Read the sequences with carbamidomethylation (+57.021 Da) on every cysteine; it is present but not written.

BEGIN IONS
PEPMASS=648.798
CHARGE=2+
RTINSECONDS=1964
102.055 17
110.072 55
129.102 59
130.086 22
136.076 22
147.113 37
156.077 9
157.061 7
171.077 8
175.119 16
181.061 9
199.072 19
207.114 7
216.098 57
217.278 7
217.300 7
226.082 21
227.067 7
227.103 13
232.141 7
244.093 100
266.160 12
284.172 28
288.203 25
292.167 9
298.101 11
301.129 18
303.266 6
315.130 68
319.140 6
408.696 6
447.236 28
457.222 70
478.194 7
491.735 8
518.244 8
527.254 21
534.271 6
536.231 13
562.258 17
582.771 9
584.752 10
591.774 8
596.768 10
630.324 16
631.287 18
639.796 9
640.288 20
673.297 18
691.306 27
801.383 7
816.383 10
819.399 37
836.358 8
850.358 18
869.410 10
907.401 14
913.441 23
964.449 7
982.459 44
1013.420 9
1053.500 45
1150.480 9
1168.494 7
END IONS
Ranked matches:
  NEAYKEDYHK	0.99
Mods: none | Formula: C57H81N15O20 | Cleavages seen: 9 of 9 | Taxon: Homo sapiens
Fragment annotation: 102.055 = imm. E, 110.072 = imm. H, 129.102 = y1-18, 130.086 = y1-17, 136.076 = imm. Y, 147.113 = y1, 216.098 = a2, 226.082 = b2-18, 227.067 = b2-17, 244.093 = b2, 266.160 = y2-18, 284.172 = y2, 292.167 = internal YK, 298.101 = b3-17, 301.129 = internal YH, 315.130 = b3, 447.236 = y3, 478.194 = b4, 491.735 = y7^2+, 518.244 = y8-18^2+, 527.254 = y8^2+, 536.231 = internal YKED, 562.258 = y4, 582.771 = y9-18^2+, 591.774 = y9^2+, 639.796 = prec-18^2+, 640.288 = prec-17^2+, 673.297 = y5-18, 691.306 = y5, 801.383 = y6-18, 819.399 = y6, 850.358 = b7, 964.449 = y7-18, 982.459 = y7, 1013.420 = b8, 1053.500 = y8, 1150.480 = b9

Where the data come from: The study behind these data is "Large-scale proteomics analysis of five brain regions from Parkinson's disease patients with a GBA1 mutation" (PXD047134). Source organism: Homo sapiens. Conditions of this sample: material: brain tissue; clinical group: idiopathic Parkinson's disease. Digestion protease: trypsin. Fragmentation was carried out by HCD, with Q Exactive HF as the instrument.